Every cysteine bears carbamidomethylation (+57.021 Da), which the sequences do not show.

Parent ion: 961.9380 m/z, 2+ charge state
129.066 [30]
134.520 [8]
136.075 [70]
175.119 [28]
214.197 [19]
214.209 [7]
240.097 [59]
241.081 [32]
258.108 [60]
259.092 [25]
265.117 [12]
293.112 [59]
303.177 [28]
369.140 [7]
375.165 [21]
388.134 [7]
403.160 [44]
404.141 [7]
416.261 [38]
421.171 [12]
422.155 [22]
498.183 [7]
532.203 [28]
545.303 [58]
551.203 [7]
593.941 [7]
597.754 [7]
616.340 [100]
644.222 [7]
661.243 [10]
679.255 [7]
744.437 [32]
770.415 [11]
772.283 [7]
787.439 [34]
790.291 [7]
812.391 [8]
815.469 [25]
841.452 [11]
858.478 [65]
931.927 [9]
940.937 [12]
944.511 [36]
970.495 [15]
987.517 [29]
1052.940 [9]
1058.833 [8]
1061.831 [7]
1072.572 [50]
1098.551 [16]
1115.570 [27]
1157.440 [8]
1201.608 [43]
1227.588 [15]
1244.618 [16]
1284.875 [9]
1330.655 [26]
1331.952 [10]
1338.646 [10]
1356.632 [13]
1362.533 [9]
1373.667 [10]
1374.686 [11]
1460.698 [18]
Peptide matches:
#1 EQYEEEQEAK[Carbamyl]AELQR - high, 90%
Modifications: carbamylation on K10; Calculated mass: 1921.8654 Da; Error: -2.0 ppm; Stretches of unproven order: E1-Q2
Assigned peaks: 616.340 y5; 136.075 immonium Y; 858.478 y7; 258.108 b2; 240.097 b2-18; 293.112 internal YE; 545.303 y4; 403.160 b3-18; 416.261 y3; 787.439 y6; 241.081 b2-17; 987.517 y8; 303.177 y2; 532.203 b4-18; 175.119 y1; 1115.570 y9; 259.092 internal EE; 422.155 internal YEE; 1098.551 y9-17; 1244.618 y10; 1227.588 y10-17; 970.495 y8-17; 1356.632 y11-17; 421.171 b3; 265.117 internal YE-28; 770.415 y6-17; 841.452 y7-17; 1373.667 y11; 661.243 b5-18; 679.255 b5; 404.141 b3-17; 388.134 internal EEE; 790.291 b6-18

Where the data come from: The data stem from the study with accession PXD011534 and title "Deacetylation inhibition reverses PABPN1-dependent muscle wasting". This one is from Mus musculus. The study asks how reduced PABPN1 levels cause muscle wasting by comparing proteome and acetylome of mouse muscles expressing shRNA against PABPN1 with control muscles. Acetylated peptides were enriched with anti-acetyl-lysine beads and analysed alongside total proteomes. Recorded for this sample: genotype: PABPN1 knockdown (shRNA); extract: acetyl-lysine peptide enrichment. The digest was prepared with trypsin. The instrument used was Q Exactive.